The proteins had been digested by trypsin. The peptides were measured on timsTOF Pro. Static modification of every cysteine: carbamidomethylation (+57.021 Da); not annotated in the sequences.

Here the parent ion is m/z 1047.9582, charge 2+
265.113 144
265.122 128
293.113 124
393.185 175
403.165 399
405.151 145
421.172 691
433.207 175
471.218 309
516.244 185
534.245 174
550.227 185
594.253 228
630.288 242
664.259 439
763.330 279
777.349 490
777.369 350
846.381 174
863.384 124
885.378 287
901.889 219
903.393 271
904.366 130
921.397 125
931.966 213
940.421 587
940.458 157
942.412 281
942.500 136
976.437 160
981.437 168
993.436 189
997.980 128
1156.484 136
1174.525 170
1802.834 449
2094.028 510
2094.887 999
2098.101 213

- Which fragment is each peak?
  a2+ 265.122 | b2+ 293.113 | b3-H2O+ 403.165 | b3+ 421.172 | QLND internal 471.218 | b4-H2O+ 516.244 | y4+ 550.227 | b5-H2O+ 630.288 | y5+ 664.259 | b6+ 763.330 | y6+ 777.349 | y15++ 901.889 | b8-H2O+ 903.393 | b8-NH3+ 904.366 | b8+ 921.397 | y7+ 940.421 | y9+ 1174.525 | y15+ 1802.834

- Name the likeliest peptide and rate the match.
  EYQLNDSAAYYLNDMER, 99%

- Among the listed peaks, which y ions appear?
  y4, y5, y6, y7, y9 and y15.

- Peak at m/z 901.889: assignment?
  mz=901.889; ion=y15++; description=the last 15 residues (QLNDSAAYYLNDMER), charge 2+